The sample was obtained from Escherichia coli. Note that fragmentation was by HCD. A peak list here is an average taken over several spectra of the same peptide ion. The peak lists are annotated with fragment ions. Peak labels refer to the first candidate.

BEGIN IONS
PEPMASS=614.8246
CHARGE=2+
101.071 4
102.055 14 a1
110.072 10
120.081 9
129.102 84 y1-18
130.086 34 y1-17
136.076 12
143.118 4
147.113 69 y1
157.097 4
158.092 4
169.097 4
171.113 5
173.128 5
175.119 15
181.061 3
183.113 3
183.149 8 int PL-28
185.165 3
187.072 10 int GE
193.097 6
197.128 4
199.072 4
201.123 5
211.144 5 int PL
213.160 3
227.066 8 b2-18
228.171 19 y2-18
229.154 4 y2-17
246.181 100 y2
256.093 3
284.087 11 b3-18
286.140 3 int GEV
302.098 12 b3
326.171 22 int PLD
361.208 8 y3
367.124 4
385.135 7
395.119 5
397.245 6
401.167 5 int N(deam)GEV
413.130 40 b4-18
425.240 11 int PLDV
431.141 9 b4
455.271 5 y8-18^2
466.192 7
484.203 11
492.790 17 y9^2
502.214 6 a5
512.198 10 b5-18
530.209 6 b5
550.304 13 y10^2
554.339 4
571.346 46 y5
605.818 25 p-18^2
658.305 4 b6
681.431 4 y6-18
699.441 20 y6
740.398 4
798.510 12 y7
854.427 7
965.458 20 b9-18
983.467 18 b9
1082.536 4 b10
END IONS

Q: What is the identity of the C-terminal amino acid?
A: K = lysine.

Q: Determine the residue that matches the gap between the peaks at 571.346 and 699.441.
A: The gap equals 128.095 and corresponds to lysine (K), which has a residue mass of 128.095.

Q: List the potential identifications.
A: EN(deam)GEVKPLDVK
Certainty: firm